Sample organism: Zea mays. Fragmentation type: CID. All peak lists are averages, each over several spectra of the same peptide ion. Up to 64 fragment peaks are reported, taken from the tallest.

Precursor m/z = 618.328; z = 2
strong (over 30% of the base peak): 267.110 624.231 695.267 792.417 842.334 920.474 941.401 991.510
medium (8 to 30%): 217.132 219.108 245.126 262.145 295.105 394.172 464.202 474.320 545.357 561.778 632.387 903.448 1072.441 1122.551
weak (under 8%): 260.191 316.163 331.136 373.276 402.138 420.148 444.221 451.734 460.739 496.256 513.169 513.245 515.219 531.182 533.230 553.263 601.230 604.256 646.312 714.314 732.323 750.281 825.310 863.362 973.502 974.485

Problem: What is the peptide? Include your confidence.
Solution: IMAQC(cam)SATLLK
Certainty: 0.99

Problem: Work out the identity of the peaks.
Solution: a2 (217.132), b2 (245.126), y2 (260.191), b3 (316.163), int MAQ (331.136), y3 (373.276), int C(cam)SAT (420.148), b4 (444.221), y8-18^2+ (451.734), y8^2+ (460.739), y4 (474.320), y9^2+ (496.256), y5 (545.357), y10-17^2+ (553.263), y10^2+ (561.778), y6 (632.387), y7 (792.417), b8 (863.362), y8-17 (903.448), y8 (920.474), y9-18 (973.502), y9-17 (974.485), y9 (991.510), y10 (1122.551)

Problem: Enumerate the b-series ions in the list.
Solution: b2, b3, b4 and b8.

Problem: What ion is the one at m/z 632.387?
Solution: At m/z 632.387 the ion is y6, which denotes the last 6 residues (SATLLK), charge 1+.